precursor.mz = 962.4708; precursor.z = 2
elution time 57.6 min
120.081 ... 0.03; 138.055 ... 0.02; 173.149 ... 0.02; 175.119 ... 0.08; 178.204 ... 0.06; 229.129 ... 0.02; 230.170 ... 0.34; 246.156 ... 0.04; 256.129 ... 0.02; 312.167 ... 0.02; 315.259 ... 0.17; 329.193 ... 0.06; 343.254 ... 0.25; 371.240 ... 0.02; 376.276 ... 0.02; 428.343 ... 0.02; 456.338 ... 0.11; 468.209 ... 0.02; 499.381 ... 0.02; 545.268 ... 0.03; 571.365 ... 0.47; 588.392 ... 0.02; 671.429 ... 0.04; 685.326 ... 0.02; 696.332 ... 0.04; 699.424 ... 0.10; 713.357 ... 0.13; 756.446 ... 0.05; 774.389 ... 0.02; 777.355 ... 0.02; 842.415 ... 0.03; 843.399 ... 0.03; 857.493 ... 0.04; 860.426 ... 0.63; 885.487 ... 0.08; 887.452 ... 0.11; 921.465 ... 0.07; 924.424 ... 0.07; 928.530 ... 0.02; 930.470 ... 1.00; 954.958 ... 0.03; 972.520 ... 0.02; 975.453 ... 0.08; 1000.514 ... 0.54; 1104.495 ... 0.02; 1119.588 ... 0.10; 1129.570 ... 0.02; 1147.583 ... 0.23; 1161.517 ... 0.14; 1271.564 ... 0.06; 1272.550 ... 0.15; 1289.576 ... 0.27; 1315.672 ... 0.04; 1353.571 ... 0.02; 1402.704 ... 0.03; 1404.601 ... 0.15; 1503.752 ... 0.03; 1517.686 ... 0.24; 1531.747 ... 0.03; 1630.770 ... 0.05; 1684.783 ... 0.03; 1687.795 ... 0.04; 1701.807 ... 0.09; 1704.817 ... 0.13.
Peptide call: [+229.1629]-ILDQGEDFPASEM[+15.9949]AR
Confidence in the match: 0.99
Alternative assignments: none
Modified residues: a TMT 6/10/11-plex tag on the N-terminus and oxidation on M13
Elemental formula: C79[13C]4H131N20[15N]O29S
Monoisotopic mass: 1922.9247 Da
Error: +1.2 ppm
Matched intensity: 83%
Cleavages seen: 13 of 14
Protein match: Endoplasmic reticulum resident protein 29 (Erp29, P57759)
Residues: 211-225
Organism: Mus musculus
Fragment annotation: Imm-F = 120.081, y1 = 175.119, y2-NH3 = 229.129, intact tag = 230.170, y2 = 246.156, internal PAS = 256.129, a1 = 315.259, y3-CH4SO = 329.193, b1 = 343.254, a2 = 428.343, b2 = 456.338, y5-CH4SO = 545.268, b3 = 571.365, a4 = 671.429, b4 = 699.424, y7-CH4SO = 713.357, b5 = 756.446, y7 = 777.355, a6 = 857.493, y8-CH4SO = 860.426, b6 = 885.487, y8 = 924.424, precursor-CH4SO 2+ = 930.470, a7 = 972.520, y9-CH4SO = 975.453, b7 = 1000.514, y10-CH4SO = 1104.495, a8 = 1119.588, b8-H2O = 1129.570, b8 = 1147.583, y11-CH4SO = 1161.517, y12-CH4SO = 1289.576, b10 = 1315.672, y12 = 1353.571, b11 = 1402.704, y13-CH4SO = 1404.601, a12 = 1503.752, y14-CH4SO = 1517.686, b12 = 1531.747

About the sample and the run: The sample analysed here came from Mus musculus. Experimental condition: run type: fraction series; material: liver; genotype: Hlcs floxed; time: 24 h fasted; tmt mix: eGFP-injected control and iCre-injected Hlcs liver knockout; fraction: 21. The protease used was trypsin. Recorded with HCD fragmentation (instrument: Orbitrap Fusion Lumos).